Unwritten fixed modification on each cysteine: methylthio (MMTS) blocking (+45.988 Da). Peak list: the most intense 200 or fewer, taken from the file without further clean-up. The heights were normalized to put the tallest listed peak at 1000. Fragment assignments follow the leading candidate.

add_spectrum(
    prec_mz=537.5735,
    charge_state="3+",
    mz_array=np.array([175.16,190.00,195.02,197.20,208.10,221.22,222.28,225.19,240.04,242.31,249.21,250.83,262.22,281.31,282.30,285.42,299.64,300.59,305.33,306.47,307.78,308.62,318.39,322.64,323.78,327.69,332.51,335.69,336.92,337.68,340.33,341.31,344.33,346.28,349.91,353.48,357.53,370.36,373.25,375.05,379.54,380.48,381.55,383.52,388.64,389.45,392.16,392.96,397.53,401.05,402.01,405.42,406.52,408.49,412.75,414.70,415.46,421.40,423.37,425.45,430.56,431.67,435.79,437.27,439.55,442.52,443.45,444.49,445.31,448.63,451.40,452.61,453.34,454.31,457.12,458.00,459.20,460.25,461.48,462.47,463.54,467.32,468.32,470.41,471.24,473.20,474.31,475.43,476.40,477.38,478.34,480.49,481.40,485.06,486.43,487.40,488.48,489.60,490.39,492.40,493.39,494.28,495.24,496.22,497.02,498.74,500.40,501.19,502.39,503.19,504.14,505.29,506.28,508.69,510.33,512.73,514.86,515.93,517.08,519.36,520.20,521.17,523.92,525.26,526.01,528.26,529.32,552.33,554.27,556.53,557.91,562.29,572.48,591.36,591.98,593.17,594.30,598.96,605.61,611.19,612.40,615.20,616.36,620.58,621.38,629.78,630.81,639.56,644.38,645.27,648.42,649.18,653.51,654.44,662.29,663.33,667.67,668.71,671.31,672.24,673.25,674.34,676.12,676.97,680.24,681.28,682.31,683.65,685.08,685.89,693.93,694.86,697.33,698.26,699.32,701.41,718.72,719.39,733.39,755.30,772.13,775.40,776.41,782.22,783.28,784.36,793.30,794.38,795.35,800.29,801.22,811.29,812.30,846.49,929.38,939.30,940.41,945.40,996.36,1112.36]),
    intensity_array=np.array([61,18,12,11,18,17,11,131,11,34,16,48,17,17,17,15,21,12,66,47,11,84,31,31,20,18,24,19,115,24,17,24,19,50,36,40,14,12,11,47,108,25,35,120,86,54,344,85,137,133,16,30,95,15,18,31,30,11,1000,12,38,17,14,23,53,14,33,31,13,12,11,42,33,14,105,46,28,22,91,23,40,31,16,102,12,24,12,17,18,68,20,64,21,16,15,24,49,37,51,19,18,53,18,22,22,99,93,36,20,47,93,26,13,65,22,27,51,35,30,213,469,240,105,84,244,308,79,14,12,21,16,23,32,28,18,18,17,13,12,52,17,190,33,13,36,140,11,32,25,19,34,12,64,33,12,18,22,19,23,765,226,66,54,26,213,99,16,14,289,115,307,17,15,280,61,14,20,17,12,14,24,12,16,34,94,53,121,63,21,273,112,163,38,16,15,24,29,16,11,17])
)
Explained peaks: 175.16 [y1], 225.19 [b2 or b4-H2O++], 401.05 [y7++], 406.52 [b8++], 457.12 [y8++ or y13-H2O+++], 470.41 [b9++], 498.74 [b10++], 520.20 [y10-H2O++], 611.19 [b6], 615.20 [y5], 616.36 [y5 isotope], 629.78 [y12++], 672.24 [y6], 673.25 [y6 isotope], 680.24 [b7-H2O], 681.28 [b7-H2O isotope], 693.93 [y13++], 698.26 [b7], 699.32 [b7 isotope], 783.28 [y7-NH3 or a8], 793.30 [b8-H2O], 794.38 [b8-H2O isotope], 800.29 [y7], 801.22 [y7 isotope], 811.29 [b8], 812.30 [b8 isotope], 939.30 [b9]
Peptide candidates:
1. SHQNSGSIQGN(deam)GHMR (confidence 0.90)
Calculated monoisotopic mass: 1609.7016 Da; Matched intensity: 36%; Bond coverage: 8 of 14; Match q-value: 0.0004; Protein match: K Homology domain-containing protein (BEMITA_LOCUS978, A0A9P0EW62); Measured neutral mass: 1609.699 Da

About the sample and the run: Sampled organism(s): Bemisia tabaci. Sample conditions: material: whole adult insects; medium: cotton seedlings. Proteolysis was carried out with trypsin. The peptides were measured on LTQ Orbitrap Velos. The fragment scans are low resolution (about ±0.5 m/z).